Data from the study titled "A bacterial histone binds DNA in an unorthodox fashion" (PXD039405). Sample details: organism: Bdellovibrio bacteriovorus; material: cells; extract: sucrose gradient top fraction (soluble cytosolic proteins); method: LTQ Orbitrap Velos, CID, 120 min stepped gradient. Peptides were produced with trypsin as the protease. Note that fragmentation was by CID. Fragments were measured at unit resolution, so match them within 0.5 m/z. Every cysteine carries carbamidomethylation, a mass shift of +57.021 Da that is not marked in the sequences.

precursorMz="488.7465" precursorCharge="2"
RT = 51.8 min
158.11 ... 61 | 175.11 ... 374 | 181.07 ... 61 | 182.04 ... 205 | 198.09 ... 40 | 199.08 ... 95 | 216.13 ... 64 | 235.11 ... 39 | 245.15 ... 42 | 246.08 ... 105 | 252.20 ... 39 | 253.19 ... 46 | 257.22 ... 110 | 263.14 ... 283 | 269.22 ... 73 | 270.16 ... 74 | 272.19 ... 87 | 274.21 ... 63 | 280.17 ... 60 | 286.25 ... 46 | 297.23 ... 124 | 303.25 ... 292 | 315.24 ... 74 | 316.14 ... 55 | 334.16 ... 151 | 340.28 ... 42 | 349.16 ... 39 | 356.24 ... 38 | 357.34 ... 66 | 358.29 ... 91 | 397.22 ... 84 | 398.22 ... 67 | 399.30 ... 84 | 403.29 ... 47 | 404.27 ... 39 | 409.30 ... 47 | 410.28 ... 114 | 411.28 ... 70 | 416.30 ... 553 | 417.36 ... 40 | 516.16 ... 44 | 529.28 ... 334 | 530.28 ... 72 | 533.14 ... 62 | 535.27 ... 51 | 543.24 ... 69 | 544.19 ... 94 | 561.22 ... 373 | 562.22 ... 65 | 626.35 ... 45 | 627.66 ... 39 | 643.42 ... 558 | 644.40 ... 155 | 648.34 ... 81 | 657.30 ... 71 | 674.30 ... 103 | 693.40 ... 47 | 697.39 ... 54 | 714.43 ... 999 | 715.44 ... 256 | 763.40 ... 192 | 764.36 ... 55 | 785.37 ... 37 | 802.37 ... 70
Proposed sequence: DM[Oxidation]ANIIQR [high]
Mods: oxidation on M2
Calculated mass: 975.4808 Da
Explained intensity: 68%
Backbone bonds with an ion: 6 of 7
Source protein: ATP-dependent 6-phosphofructokinase (pfkA, A0A1Z3N4X1)
Position in protein: 63-70
Protein's organism: Bdellovibrio bacteriovorus
Neutral mass: 975.478 Da
Matched peaks: 175.11 y1 | 303.25 y2 | 416.30 y3 | 529.28 y4 | 643.42 y5 | 714.43 y6 | 263.14 b2 | 334.16 b3 | 561.22 b5 | 674.30 b6 | 802.37 b7 | 158.11 y1-NH3 | 286.25 y2-NH3 | 399.30 y3-NH3 | 626.35 y5-NH3 | 697.39 y6-NH3 | 245.15 b2-H2O | 246.08 b2-NH3 | 543.24 b5-H2O | 544.19 b5-NH3 | 657.30 b6-NH3 | 785.37 b7-NH3 | 235.11 a2 | 417.36 y3 iso1 | 530.28 y4 iso1 | 562.22 b5 iso1 | 644.40 y5 iso1 | 715.44 y6 iso1